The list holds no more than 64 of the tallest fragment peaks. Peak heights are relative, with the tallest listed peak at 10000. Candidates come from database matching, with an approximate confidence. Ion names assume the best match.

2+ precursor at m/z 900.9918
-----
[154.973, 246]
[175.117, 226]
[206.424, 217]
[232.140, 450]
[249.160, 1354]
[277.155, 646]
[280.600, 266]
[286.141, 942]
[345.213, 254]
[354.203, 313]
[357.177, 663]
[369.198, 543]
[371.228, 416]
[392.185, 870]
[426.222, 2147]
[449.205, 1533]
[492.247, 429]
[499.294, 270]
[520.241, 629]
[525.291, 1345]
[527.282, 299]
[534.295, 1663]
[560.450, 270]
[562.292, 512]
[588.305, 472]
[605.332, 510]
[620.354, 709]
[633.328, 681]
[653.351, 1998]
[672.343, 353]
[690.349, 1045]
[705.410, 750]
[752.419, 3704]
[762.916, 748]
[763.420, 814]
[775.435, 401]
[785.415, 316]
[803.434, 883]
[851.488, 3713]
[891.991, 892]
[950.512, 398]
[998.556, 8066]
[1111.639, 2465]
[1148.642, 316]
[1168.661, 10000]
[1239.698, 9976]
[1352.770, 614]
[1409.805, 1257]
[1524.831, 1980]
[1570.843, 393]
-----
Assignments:
mz,ion
175.117,y1
232.140,y2
369.198,y3
426.222,y4
525.291,y5
653.351,y6
752.419,y7
851.488,y8
998.556,y9
1111.639,y10
1168.661,y11
1239.698,y12
620.354,y12++
1352.770,y13
1409.805,y14
705.410,y14++
1524.831,y15
762.916,y15++
277.155,b2
392.185,b3
449.205,b4
562.292,b5
633.328,b6
690.349,b7
803.434,b8
950.512,b9
1148.642,b11
672.343,b7-H2O
249.160,a2
534.295,a5
605.332,a6
775.435,a8
891.991,parent-H2O++
286.141,internal-LDG
357.177,internal-DGLA
763.420,y15++ M+1
Best hit: YLDGLAGLFVVQVGHGR (very high)
Theoretical neutral mass: 1799.9683 Da
Mass error: +0.4 ppm
Share of listed intensity explained: 93%
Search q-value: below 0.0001
From protein: L-lysine--8-amino-7-oxononanoate transaminase (bioK1, A0A0D8FYE0)
Position in protein: 48-64
Taxon: Ferrimicrobium acidiphilum
Observed mass: 1799.969 Da
Residues whose order the peaks leave open: Y1-L2

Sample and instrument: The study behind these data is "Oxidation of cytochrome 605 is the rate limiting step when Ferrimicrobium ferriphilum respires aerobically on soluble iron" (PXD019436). The origin of the sample is Ferrimicrobium acidiphilum DSM 19497. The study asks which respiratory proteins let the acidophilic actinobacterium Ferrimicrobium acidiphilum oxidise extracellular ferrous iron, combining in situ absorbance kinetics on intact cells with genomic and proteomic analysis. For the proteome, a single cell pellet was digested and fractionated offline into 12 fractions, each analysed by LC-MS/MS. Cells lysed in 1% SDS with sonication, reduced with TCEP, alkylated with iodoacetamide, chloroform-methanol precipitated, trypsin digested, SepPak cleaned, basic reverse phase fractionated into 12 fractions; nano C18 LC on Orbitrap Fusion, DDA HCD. Recorded for this sample: strain: DSM 19497; material: cells. Proteins were cut into peptides with trypsin. Data were collected with HCD fragmentation on Orbitrap Fusion.